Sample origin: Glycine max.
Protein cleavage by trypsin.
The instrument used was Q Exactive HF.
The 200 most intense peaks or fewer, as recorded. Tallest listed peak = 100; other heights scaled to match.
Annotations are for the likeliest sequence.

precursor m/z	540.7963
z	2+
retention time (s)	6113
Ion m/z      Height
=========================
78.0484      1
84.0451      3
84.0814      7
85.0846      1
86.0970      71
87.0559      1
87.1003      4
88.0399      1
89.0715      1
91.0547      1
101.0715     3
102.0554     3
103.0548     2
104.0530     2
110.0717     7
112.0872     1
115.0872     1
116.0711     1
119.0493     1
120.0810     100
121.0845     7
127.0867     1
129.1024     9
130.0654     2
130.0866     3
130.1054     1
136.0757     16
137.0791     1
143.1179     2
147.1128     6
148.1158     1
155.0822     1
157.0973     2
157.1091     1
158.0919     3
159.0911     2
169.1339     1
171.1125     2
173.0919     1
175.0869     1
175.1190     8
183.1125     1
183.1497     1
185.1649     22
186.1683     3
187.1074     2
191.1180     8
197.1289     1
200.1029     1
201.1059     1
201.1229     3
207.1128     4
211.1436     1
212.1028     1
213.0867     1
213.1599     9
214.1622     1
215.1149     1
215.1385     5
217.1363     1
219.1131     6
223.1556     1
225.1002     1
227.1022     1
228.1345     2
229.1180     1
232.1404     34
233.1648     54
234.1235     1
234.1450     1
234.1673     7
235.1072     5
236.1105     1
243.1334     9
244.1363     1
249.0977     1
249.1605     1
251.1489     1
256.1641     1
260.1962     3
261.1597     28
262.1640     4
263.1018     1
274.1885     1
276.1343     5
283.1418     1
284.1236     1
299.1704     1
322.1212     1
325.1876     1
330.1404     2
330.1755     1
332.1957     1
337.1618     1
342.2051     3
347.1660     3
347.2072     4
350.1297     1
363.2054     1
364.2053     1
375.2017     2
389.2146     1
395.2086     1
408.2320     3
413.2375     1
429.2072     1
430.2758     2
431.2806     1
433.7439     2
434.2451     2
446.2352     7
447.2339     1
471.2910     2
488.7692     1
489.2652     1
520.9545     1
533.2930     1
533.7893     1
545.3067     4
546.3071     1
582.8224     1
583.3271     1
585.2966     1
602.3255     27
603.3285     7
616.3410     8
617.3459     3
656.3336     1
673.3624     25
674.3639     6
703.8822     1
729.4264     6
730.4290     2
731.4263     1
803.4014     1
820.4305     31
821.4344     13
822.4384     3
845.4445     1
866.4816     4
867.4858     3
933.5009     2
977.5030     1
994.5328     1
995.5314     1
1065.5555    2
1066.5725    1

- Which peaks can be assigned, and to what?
  86.0970 (L/I immonium), 87.1003 (L/I immonium M+1), 88.0399 (D immonium), 112.0872 (R-NH3 immonium), 120.0810 (F immonium), 121.0845 (F immonium M+1), 129.1024 (int GV-CO), 130.1054 (int GV-CO M+1), 157.0973 (int GV), 157.1091 (y_1-H2O), 158.0919 (y_1-NH3), 175.1190 (y_1), 191.1180 (int FA-CO), 215.1149 (y_2-NH3), 219.1131 (int FA), 228.1345 (int AGV), 232.1404 (y_2), 233.1648 (a_2), 234.1673 (a_2 M+1), 256.1641 (int GVV), 261.1597 (b_2), 262.1640 (b_2 M+1), 276.1343 (int FAG), 330.1404 (y_3-NH3), 332.1957 (int LFA), 347.1660 (y_3), 375.2017 (int FAGV), 408.2320 (b_3), 429.2072 (y_4-NH3), 446.2352 (y_4), 545.3067 (y_5), 546.3071 (y_5 M+1), 585.2966 (y_6-NH3), 602.3255 (y_6), 603.3285 (y_6 M+1), 656.3336 (y_7-NH3), 673.3624 (y_7), 674.3639 (y_7 M+1), 803.4014 (y_8-NH3), 820.4305 (y_8), 821.4344 (y_8 M+1), 822.4384 (y_8 M+2)

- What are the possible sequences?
  1. FLFAGVVDGR [0.99]
Apparently also in the isolation window: LVLEVAQHLGEGVVR [z=3] - 213.1599 (b_2), 274.1885 (y_2), 430.2758 (y_4), 616.3410 (y_6), 729.4264 (y_7), 866.4816 (y_8)